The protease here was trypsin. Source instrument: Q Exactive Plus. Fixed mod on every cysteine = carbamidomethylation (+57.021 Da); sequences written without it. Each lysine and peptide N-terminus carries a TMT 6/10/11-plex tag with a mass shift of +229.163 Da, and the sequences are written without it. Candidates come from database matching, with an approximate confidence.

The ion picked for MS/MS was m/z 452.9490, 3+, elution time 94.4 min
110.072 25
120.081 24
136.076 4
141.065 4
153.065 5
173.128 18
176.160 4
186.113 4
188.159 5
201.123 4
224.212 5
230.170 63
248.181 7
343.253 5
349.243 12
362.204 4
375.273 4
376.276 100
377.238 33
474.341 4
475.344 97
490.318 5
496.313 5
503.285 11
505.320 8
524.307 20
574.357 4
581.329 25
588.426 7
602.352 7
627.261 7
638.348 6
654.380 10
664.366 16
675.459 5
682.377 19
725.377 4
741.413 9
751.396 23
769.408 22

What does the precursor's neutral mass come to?
1355.825 Da, calculated as (m/z − 1.00728) × 3.

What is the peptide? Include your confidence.
FFGTSIVK
Reliability: very high, 99%

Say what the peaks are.
- 376.28: y1
- 475.34: y2
- 588.43: y3
- 675.46: y4
- 377.24: b1
- 524.31: b2
- 581.33: b3
- 682.38: b4
- 769.41: b5
- 664.37: b4-H2O
- 751.40: b5-H2O
- 349.24: a1
- 496.31: a2
- 654.38: a4
- 741.41: a5
- 173.13: internal-SI-CO
- 201.12: internal-SI
- 120.08: Imm-F
- 230.17: intact tag